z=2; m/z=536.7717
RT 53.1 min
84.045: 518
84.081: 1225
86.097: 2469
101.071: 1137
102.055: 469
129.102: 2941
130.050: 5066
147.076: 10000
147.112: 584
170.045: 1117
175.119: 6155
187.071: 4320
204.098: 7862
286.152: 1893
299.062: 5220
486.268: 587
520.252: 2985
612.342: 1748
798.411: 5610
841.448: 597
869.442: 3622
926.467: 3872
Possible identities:
* GRLIGDGEAGQ - 90%
PTMs: none; Elemental formula: C43H73N15O17; Monoisotopic mass: 1071.5309 Da; Mass error: -1.9 ppm; Cleavages seen: 4 of 10; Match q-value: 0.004; Protein match: Cell division ATP-binding protein FtsE (ftsE, Q88CS0); Residues: 215-225; Organism: Pseudomonas putida
Assigned peaks:
147.076 → y1
204.098 → y2
612.342 → b6
798.411 → b8
869.442 → b9
926.467 → b10
130.050 → y1-NH3
187.071 → y2-NH3
841.448 → a9
84.045 → immonium E-H2O
86.097 → immonium L/I
101.071 → immonium Q
102.055 → immonium E

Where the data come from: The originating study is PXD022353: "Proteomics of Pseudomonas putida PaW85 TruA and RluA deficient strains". Taxon: Pseudomonas putida KT2440. Sample conditions: strain: PaW85 (KT2440 isogenic); material: whole cells; genotype: truA deletion; medium: M9 glucose + casamino acids; time: mid-log phase. Peptides were generated by digestion with trypsin. Measured on LTQ Orbitrap XL.